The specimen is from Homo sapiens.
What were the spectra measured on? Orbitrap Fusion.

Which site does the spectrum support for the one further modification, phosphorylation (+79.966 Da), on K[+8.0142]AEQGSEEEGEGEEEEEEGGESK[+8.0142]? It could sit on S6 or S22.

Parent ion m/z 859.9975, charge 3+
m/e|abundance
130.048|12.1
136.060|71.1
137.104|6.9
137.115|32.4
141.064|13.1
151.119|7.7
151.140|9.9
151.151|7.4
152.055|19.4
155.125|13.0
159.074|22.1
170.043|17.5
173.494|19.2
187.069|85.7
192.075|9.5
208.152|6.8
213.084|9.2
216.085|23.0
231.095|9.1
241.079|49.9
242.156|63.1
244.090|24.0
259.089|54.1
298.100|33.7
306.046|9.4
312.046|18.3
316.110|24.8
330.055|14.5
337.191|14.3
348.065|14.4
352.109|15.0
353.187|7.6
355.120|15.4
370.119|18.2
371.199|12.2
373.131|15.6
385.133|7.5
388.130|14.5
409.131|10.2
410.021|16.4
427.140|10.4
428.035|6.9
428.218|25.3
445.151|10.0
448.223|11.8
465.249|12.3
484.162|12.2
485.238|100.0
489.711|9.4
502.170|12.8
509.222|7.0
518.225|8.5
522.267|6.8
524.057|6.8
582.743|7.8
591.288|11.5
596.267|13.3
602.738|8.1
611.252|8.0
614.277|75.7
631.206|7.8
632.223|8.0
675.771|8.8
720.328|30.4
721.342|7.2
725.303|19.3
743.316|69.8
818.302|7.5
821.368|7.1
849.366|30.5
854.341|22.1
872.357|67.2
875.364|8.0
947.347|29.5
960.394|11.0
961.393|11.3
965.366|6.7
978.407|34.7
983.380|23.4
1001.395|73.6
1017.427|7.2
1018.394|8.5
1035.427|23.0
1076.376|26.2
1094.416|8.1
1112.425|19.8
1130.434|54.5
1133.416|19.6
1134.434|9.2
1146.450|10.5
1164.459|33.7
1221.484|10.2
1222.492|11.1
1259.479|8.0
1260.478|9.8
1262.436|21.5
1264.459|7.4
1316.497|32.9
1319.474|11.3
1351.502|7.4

ion(s): y5 at 485.238, y6 at 614.277 and y9 at 1001.395 | fits: S6 | does not fit: S22. The site is S6, that is, K[+8.0142]AEQGS[+79.9663]EEEGEGEEEEEEGGESK[+8.0142].

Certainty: 0.99
Peak annotations:
m/z 137.12: y1-H2O
m/z 155.13: y1
m/z 159.07: int. EG-CO
m/z 187.07: int. EG
m/z 208.15: b2
m/z 231.10: int. EE-CO
m/z 241.08: int. EE-H2O
m/z 242.16: y2
m/z 244.09: int. GEG
m/z 259.09: int. EE
m/z 298.10: int. EEG-H2O
m/z 316.11: int. EEG
m/z 337.19: b3
m/z 353.19: y3-H2O
m/z 370.12: int. EEE-H2O
m/z 371.20: y3
m/z 373.13: int. EGEG
m/z 388.13: int. EEE
m/z 428.22: y4
m/z 445.15: int. EEEG
m/z 448.22: b4-NH3
m/z 465.25: b4
m/z 485.24: y5
m/z 489.71: b9-H3PO4++
m/z 518.23: b10-H3PO4++
m/z 522.27: b5
m/z 582.74: b11-H3PO4++
m/z 591.29: b6-H3PO4
m/z 596.27: y6-H2O
m/z 611.25: b12-H3PO4++
m/z 614.28: y6
m/z 675.77: b13-H3PO4++
m/z 720.33: b7-H3PO4
m/z 721.34: b7-H3PO4 13C
m/z 725.30: y7-H2O
m/z 743.32: y7
m/z 818.30: b7
m/z 849.37: b8-H3PO4
m/z 872.36: y8
m/z 947.35: b8
m/z 978.41: b9-H3PO4
m/z 983.38: y9-H2O
m/z 1001.40: y9
m/z 1035.43: b10-H3PO4
m/z 1076.38: b9
m/z 1112.43: y10-H2O
m/z 1130.43: y10
m/z 1133.42: b10
m/z 1134.43: b10 13C
m/z 1164.46: b11-H3PO4
m/z 1221.48: b12-H3PO4
m/z 1222.49: b12-H3PO4 13C
m/z 1259.48: y11
m/z 1260.48: y11 13C
m/z 1262.44: b11
m/z 1316.50: y12
m/z 1319.47: b12